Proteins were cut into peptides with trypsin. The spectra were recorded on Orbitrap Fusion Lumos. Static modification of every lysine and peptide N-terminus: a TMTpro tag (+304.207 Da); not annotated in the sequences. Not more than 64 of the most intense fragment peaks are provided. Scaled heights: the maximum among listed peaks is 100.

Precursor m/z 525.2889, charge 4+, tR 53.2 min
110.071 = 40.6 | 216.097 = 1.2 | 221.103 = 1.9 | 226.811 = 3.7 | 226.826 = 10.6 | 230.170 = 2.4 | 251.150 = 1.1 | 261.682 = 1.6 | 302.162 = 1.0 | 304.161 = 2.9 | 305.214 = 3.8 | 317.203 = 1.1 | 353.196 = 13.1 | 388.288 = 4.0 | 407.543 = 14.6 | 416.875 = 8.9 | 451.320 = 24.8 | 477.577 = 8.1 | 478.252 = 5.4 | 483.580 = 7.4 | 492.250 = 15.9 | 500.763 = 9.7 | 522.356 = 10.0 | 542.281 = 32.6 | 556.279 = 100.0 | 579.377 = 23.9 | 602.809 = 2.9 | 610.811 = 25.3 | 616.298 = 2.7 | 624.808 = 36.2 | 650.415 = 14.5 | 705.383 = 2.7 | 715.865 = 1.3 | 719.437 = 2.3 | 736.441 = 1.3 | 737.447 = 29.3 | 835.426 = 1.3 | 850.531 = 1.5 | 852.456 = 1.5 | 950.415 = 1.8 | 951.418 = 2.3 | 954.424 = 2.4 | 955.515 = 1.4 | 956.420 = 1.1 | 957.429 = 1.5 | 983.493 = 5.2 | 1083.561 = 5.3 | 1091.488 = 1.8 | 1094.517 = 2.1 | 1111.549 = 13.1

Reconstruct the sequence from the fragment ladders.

The precursor ion (m/z 525.2889, charge 4+) has a neutral mass of 2097.126 Da.

y series read C-terminus first; origin at water plus a proton (19.018):
y1 451.320: +432.302 = K(+304.21)
y2 522.356: +71.036 = A
y3 579.377: +57.021 = G
y4 650.415: +71.038 = A
y5 737.447: +87.032 = S
y6 850.531: +113.084 = L/I
From the final y ion to the whole peptide (MH+): 1247.60 = an unassigned stretch

b ladder, starting at 1.007 for a proton, read from the N-terminus:
b ion 705.383: +704.376 = an unassigned stretch
b ion 852.456: +147.073 = F
b ion 983.493: +131.037 = M
b ion 1111.549: +128.056 = Q

From b 1111.549, y 850.531 and the neutral mass: 137.06 = H

Together the steps give (704.376 Da)FMQHLSAGAK, with each open stretch written as its mass. Each L may be isoleucine.

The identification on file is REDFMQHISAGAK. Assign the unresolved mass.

Gap 704.376 -> (tmtpro)-RED (704.378)
Calculated mass 2097.129 Da; observed 2097.126 Da.

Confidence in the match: 0.99
Marked peaks: 110.071 imm. H; 216.097 internal SAG; 251.150 internal HI; 261.682 y2++; 305.214 intact tag; 353.196 b3++; 416.875 b7+++; 451.320 y1; 483.580 b9+++; 492.250 b5++; 522.356 y2; 556.279 b6++; 579.377 y3; 616.298 b7-NH3++; 624.808 b7++; 650.415 y4; 705.383 b3; 715.865 b9-H2O++; 719.437 y5-H2O; 737.447 y5; 835.426 b4-NH3; 850.531 y6; 852.456 b4; 983.493 b5; 1083.561 a6; 1094.517 b6-NH3; 1111.549 b6